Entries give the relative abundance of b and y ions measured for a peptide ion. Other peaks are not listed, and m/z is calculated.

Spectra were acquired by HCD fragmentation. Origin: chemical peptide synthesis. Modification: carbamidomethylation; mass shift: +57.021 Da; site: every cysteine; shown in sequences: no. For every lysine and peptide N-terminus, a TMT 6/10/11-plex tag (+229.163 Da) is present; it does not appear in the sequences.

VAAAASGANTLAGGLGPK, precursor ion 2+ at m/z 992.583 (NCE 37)
[
[329.239, 66] "b1"
[376.276, 44] "y1"
[400.276, 72] "b2"
[471.313, 75] "b3"
[473.328, 77] "y2"
[530.350, 100] "y3"
[542.350, 73] "b4"
[613.387, 59] "b5"
[643.434, 18] "y4"
[700.419, 41] "b6"
[757.477, 68] "y6"
[828.514, 56] "y7"
[941.598, 15] "y8"
[942.521, 23] "b9"
[1042.646, 13] "y9"
[1043.568, 21] "b10"
[1156.652, 22] "b11"
[1227.689, 19] "b12"
[1284.711, 19] "b13"
[1341.732, 13] "b14"
[1371.779, 14] "y13"
[1442.816, 10] "y14"
[1454.816, 7] "b15"
[1511.838, 3] "b16"
[1513.854, 5] "y15"
[1584.891, 4] "y16"
[1655.928, 7] "y17"
]

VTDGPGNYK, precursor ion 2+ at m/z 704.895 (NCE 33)
[
[329.239, 30] "b1"
[376.276, 21] "y1"
[430.286, 12] "b2"
[539.339, 10] "y2"
[540.780, 3] "y8(2+)"
[545.313, 100] "b3"
[602.335, 10] "b4"
[653.382, 3] "y3"
[807.456, 10] "y5"
[864.478, 97] "y6"
[870.452, 8] "b7"
[979.505, 9] "y7"
[1033.515, 4] "b8"
[1080.552, 25] "y8"
]

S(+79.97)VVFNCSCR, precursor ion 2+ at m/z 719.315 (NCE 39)
[
[175.119, 100] "y1"
[335.150, 28] "y2"
[397.169, 62] "b1"
[422.182, 27] "y3"
[582.212, 29] "y4"
[595.305, 41] "b3"
[696.255, 41] "y5"
[742.374, 15] "b4"
[843.324, 76] "y6"
[856.417, 11] "b5"
[942.392, 66] "y7"
[1041.460, 49] "y8"
]

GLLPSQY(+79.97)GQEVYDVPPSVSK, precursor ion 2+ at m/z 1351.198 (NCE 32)
[
[287.192, 3] "b1"
[376.276, 8] "y1"
[400.276, 15] "b2"
[463.308, 13] "y2"
[513.360, 45] "b3"
[562.376, 3] "y3"
[649.408, 2] "y4"
[697.445, 4] "b5"
[746.461, 9] "y5"
[825.503, 10] "b6"
[843.514, 100] "y6"
[942.582, 23] "y7"
[1057.609, 6] "y8"
[1068.533, 4] "b7"
[1125.554, 1] "b8"
[1220.672, 7] "y9"
[1253.613, 2] "b9"
[1319.741, 2] "y10"
[1382.656, 5] "b10"
[1448.783, 1] "y11"
[1481.724, 6] "b11"
[1633.864, 2] "y13"
[1644.787, 3] "b12"
[1759.814, 12] "b13"
[1858.883, 14] "b14"
]

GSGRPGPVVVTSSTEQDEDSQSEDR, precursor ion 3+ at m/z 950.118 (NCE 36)
[
[175.119, 64] "y1"
[290.146, 14] "y2"
[294.177, 14] "b4(2+)"
[506.221, 14] "y4"
[518.809, 36] "b9(2+)"
[568.343, 21] "b10(2+)"
[618.867, 29] "b11(2+)"
[662.383, 14] "b12(2+)"
[705.899, 21] "b13(2+)"
[721.311, 100] "y6"
[756.423, 29] "b14(2+)"
[820.944, 36] "b15(2+)"
[836.338, 21] "y7"
[884.973, 21] "b16(2+)"
[942.487, 71] "b17(2+)"
[965.381, 57] "y8"
[1007.008, 14] "b18(2+)"
[1036.610, 14] "b9"
[1064.521, 71] "b19(2+)"
[1080.408, 29] "y9"
[1208.466, 21] "y10"
[1438.556, 14] "y12"
[1713.668, 14] "y15"
]

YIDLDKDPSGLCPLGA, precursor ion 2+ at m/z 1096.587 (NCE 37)
[
[147.076, 5] "y2"
[260.160, 16] "y3"
[357.213, 55] "y4"
[393.234, 75] "b1"
[506.318, 27] "b2"
[517.244, 23] "y5"
[621.345, 100] "b3"
[734.429, 11] "b4"
[753.416, 14] "b9(2+)"
[781.927, 45] "b10(2+)"
[838.469, 39] "b11(2+)"
[849.456, 57] "b5"
[871.434, 9] "y9"
[918.484, 43] "b12(2+)"
[967.011, 2] "b13(2+)"
[1023.553, 5] "b14(2+)"
[1052.063, 2] "b15(2+)"
[1206.714, 5] "b6"
[1321.740, 34] "b7"
[1343.719, 2] "y11"
]